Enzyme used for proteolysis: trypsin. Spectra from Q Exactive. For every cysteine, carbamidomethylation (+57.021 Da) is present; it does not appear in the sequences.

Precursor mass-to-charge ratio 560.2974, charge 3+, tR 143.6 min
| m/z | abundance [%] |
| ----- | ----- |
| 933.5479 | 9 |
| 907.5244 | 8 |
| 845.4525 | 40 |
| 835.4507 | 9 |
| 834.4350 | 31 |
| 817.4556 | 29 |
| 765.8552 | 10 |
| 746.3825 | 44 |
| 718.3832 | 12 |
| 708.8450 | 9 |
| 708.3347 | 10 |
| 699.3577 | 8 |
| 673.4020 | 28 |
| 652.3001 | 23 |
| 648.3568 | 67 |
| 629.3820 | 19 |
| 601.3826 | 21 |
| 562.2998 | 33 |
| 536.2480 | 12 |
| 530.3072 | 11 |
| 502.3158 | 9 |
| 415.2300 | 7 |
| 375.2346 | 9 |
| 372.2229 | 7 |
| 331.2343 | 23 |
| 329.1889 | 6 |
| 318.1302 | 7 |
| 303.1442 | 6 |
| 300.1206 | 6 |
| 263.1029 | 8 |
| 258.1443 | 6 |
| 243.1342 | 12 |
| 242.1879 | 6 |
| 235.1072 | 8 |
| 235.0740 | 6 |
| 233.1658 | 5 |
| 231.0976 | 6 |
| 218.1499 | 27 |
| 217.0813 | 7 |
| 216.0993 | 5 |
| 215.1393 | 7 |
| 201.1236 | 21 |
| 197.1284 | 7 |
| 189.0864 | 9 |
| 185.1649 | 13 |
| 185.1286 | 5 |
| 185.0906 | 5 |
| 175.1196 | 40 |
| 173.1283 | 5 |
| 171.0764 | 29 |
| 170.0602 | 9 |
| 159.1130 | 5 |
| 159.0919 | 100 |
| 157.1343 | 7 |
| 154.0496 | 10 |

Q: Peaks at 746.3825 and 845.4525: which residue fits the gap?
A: The peaks are 99.0700 apart, matching valine (V) with residue mass 99.0684.

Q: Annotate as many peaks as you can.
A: y2+ = 218.15; y3+ = 331.23; y6+ = 648.36; y7+ = 834.44; b2+ = 217.08; b4+ = 536.25; b6+ = 746.38; b7+ = 845.45; y2-NH3+ = 201.12; a2+ = 189.09; a6+ = 718.38; a7+ = 817.46; internal-LA-CO = 157.13; internal-LA = 185.13; internal-EL-CO = 215.14; internal-TE = 231.10; internal-EL = 243.13; internal-STE-H2O = 300.12; internal-STE = 318.13; internal-YRPL = 530.31; imm W = 159.09

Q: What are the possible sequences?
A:
#1 TDYRPLVWSTELAK (confidence 99%)

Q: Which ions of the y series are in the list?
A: y2, y3, y6 and y7.

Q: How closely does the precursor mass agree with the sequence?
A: Error -1.3 ppm vs. calculated m/z 560.2982.

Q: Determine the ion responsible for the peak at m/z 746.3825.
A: The identity of the m/z 746.3825 peak is b6+: the first 6 residues (TDYRPL), charge 1+.

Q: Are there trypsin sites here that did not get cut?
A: Zero missed sites.